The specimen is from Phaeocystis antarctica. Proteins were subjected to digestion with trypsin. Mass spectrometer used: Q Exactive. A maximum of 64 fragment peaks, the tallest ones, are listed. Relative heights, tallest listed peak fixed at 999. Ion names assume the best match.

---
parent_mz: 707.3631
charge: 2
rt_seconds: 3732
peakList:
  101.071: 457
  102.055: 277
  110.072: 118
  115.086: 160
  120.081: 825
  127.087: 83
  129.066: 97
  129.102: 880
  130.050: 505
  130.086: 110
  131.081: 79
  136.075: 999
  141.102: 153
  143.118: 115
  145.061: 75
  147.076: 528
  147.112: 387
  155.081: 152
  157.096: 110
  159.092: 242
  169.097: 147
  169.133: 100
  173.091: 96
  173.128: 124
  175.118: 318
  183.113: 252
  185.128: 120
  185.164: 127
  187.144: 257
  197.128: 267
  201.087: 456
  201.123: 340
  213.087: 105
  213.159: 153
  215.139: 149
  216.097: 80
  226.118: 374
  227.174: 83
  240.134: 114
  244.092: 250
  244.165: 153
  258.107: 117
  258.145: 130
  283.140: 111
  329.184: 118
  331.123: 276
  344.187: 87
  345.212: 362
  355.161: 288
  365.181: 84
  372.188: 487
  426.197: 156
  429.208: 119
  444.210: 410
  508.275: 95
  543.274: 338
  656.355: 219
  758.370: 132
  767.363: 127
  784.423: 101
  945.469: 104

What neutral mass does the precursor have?
From (m/z − 1.00728) × 2 we get 1412.712 Da.

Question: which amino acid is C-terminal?
Glutamine [Q].

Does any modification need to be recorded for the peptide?
The answer is no.

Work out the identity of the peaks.
y1 at 147.076 | y3 at 372.188 | y4 at 429.208 | y7 at 758.370 | b2 at 201.123 | b3 at 258.145 | b4 at 329.184 | b5 at 444.210 | b7 at 656.355 | y1-H2O at 129.066 | y1-NH3 at 130.050 | y2-NH3 at 258.107 | y3-NH3 at 355.161 | b2-H2O at 183.113 | b3-H2O at 240.134 | b5-H2O at 426.197 | a2 at 173.128 | internal SGA at 216.097 | internal GAD at 244.092 | internal GPQ at 283.140 | internal SGAD at 331.123 | immonium Q at 101.071

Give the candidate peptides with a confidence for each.
ISGADLVLTDGPQQ
Estimated confidence: 99%

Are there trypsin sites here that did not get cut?
It has none.